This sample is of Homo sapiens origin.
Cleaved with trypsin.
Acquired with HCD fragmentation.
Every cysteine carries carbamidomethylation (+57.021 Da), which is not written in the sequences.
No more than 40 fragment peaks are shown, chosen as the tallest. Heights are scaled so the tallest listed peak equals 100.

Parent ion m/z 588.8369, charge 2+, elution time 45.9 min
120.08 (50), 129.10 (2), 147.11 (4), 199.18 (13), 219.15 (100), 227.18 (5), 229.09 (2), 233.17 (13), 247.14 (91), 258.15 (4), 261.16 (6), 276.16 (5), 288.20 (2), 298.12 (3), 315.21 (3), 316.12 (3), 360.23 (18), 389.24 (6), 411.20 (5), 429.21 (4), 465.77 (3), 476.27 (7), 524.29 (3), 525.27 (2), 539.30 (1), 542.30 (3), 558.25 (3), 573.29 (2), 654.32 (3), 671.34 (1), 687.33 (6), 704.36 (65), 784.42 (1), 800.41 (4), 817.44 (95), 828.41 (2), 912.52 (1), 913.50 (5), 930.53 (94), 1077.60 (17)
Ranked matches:
- VFIINNSLEK (99%)
Molecular formula: C54H89N13O16
Bond coverage: 8 of 9
Protein: Interleukin-22 receptor subunit alpha-2 (IL22RA2, Q969J5)
Residues: 205-214
Neutral mass: 1175.659 Da
Stretches of unproven order: none
Peak annotations:
120.08 50 imm. F
129.10 2 y1-18
147.11 4 y1
199.18 13 int. II-28
219.15 100 a2
227.18 5 int. II
229.09 2 int. NN
233.17 13 int. FI-28
247.14 91 b2
258.15 4 y2-18
261.16 6 int. FI
276.16 5 y2
288.20 2 none
298.12 3 int. NNS-18
315.21 3 none
316.12 3 int. NNS
360.23 18 b3
389.24 6 y3
411.20 5 none
429.21 4 int. INNS
465.77 3 y8(2+)
476.27 7 y4
524.29 3 none
525.27 2 none
539.30 1 y9(2+)
542.30 3 none
558.25 3 none
573.29 2 y5-17
654.32 3 none
671.34 1 none
687.33 6 y6-17
704.36 65 y6
784.42 1 none
800.41 4 y7-17
817.44 95 y7
828.41 2 none
912.52 1 y8-18
913.50 5 y8-17
930.53 94 y8
1077.60 17 y9